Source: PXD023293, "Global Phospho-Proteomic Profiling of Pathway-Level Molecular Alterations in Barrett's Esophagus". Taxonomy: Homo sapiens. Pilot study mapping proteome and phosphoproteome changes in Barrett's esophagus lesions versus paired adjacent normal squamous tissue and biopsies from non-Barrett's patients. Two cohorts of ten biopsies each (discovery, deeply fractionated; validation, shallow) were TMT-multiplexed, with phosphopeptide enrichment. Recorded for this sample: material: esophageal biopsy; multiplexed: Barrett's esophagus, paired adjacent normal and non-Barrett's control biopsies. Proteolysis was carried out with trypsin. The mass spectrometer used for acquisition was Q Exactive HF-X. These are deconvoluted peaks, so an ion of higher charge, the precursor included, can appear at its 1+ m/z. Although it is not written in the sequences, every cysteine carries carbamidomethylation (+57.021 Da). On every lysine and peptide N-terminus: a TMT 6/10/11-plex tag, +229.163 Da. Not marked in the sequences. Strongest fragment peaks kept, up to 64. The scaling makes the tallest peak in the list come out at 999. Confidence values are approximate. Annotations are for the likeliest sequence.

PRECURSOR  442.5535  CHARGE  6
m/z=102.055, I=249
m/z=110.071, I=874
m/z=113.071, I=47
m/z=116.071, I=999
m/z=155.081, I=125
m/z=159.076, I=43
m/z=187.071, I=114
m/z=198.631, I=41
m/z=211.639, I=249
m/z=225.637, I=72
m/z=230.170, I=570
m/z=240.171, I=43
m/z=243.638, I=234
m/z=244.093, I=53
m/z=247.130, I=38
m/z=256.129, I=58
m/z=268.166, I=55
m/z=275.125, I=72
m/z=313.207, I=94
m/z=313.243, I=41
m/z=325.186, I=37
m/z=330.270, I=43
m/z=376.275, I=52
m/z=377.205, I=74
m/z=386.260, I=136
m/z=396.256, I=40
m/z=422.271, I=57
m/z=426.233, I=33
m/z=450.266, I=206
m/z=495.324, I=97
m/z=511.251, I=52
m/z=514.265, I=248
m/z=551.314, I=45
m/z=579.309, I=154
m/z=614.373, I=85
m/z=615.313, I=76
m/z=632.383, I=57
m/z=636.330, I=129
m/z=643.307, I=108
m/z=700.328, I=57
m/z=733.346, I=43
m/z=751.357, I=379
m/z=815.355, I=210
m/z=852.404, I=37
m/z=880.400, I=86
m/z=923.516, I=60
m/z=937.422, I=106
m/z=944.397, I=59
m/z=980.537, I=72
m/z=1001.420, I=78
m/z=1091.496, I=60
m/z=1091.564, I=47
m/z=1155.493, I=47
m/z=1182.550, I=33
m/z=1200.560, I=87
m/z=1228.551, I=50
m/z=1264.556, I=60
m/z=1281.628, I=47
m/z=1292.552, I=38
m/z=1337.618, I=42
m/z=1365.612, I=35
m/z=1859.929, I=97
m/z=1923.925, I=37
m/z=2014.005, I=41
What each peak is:
- 116.071: y1
- 110.071: imm H
- 230.170: intact tag
- 751.357: b5-CH4SO
- 102.055: imm E
- 514.265: b2
- 815.355: b5
- 450.266: b2-CH4SO
- 579.309: b3-CH4SO
- 636.330: b4-CH4SO
- 643.307: b3
- 937.422: b7-CH4SO
- 1859.929: b13-CH4SO
- 880.400: b6-CH4SO
- 1001.420: b7
- 615.313: a3
- 377.205: b1
- 1264.556: a10
- 1091.496: b9-CH4SO
- 923.516: int(PGHHHK)
- 944.397: b6
- 256.129: y3-H2O
- 632.383: int(HHK)
- 700.328: b4
- 268.166: int(PGL)
- 244.093: int(GEG)
- 511.251: int(PGLGEG)
- 1228.551: b10-CH4SO
- 1155.493: b9
- 2014.005: b15-CH4SO
- 1292.552: b10
- 1923.925: b13
- 325.186: int(PGLG)
- 1365.612: b11-CH4SO
Likeliest peptide: M(ox)HEGDEGPGHHHKPGLGEGTP
Estimated confidence: 0.99
Mods: oxidation on M1; Elemental formula: C107[13C]8H174N32[15N]2O36S; Error: +0.5 ppm; Explained intensity: 71%; Cleavages seen: 11 of 20; Taxon: Homo sapiens; Measured neutral mass: 2649.277 Da